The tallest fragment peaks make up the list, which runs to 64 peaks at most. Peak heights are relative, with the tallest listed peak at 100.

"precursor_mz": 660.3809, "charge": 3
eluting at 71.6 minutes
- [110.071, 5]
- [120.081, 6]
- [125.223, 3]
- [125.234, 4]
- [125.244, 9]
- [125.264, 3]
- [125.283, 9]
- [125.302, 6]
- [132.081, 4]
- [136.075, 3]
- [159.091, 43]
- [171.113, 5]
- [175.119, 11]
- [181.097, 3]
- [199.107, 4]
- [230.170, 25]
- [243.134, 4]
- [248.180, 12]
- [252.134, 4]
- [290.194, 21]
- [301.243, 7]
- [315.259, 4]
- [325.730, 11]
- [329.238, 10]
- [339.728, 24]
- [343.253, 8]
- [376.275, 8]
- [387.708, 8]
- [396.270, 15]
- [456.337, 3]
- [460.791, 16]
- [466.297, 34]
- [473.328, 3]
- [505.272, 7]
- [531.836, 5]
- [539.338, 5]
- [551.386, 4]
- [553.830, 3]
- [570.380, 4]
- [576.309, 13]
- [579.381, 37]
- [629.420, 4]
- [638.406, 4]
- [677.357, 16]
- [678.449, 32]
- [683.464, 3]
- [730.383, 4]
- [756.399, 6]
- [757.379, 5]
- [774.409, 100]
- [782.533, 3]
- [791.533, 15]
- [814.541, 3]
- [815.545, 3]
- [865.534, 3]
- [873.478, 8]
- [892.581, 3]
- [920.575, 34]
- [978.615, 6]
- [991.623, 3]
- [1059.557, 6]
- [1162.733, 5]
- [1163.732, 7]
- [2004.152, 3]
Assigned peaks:
- 110.071: imm H
- 159.091: imm W
- 171.113: int. PT-28
- 175.119: y_1
- 181.097: int. PT-18
- 199.107: int. PT
- 230.170: tag ion
- 243.134: int. LE
- 290.194: b_3^2
- 301.243: a_1
- 329.238: b_1
- 339.728: b_4^2
- 387.708: y_8^2
- 396.270: b_5^2
- 460.791: b_6^2
- 466.297: b_2
- 505.272: y_5
- 551.386: a_3
- 553.830: b_7^2
- 576.309: y_6
- 579.381: b_3
- 677.357: y_7
- 678.449: b_4
- 756.399: y_8-18
- 757.379: y_8-17
- 774.409: y_8
- 791.533: b_5
- 873.478: y_9
- 892.581: a_6
- 920.575: b_6
- 1059.557: y_10
Best match: (+229.16)-VHLVLEWVPTASTAAR (99%)
Modifications: a TMT 6/10/11-plex tag on the N-terminus | Error: +0.3 ppm | Share of listed intensity explained: 76% | Cleavages seen: 12 of 15 | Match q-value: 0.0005 | Observed mass: 1978.121 Da

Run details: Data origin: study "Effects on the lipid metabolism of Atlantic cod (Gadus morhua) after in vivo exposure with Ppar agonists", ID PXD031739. Organism: Gadus morhua. Experimental condition: material: liver. The digesting enzyme was trypsin. Acquisition details: instrument Q Exactive, fragmentation HCD.